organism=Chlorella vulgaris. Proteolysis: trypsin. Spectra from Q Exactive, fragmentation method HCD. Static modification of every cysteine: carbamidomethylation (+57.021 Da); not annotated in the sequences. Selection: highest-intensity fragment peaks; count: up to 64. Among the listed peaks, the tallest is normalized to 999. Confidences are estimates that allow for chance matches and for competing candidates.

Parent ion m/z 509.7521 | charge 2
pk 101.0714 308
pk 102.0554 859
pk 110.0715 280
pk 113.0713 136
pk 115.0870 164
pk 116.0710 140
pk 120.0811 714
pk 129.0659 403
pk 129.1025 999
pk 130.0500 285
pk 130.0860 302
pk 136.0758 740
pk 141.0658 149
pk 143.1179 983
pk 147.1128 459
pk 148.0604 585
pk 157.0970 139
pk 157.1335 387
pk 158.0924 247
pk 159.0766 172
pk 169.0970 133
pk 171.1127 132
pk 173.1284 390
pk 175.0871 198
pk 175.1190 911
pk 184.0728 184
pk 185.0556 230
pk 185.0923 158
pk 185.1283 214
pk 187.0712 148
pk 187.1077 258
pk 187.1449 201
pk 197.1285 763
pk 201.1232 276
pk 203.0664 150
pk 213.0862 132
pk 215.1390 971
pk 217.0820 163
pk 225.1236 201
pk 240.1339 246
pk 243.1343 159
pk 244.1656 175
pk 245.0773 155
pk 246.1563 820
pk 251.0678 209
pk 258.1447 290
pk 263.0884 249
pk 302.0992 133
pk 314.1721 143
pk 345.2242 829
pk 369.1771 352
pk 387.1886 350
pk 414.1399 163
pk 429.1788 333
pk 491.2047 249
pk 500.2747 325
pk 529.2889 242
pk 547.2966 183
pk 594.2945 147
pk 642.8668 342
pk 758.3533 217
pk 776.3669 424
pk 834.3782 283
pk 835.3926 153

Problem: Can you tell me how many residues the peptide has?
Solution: It has 8 residues.

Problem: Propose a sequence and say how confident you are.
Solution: EINDW(ox)VAR (fairly high, 90%)

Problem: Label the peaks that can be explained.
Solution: a1 at 102.0554, y1-NH3 at 158.0924, y1 at 175.1190, a2 at 215.1390, b2-H2O at 225.1236, b2 at 243.1343, y2 at 246.1563, y3 at 345.2242, y4-H2O at 529.2889, y4 at 547.2966, y6-H2O at 758.3533, y6 at 776.3669

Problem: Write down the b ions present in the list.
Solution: b2.

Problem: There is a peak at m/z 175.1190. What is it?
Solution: The signal at m/z 175.1190 corresponds to y1, namely the last residue (R), charge 1+.

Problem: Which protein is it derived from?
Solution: Uncharacterized protein (D9Q98_005143, A0A9D4TNQ8), residues 112 to 119.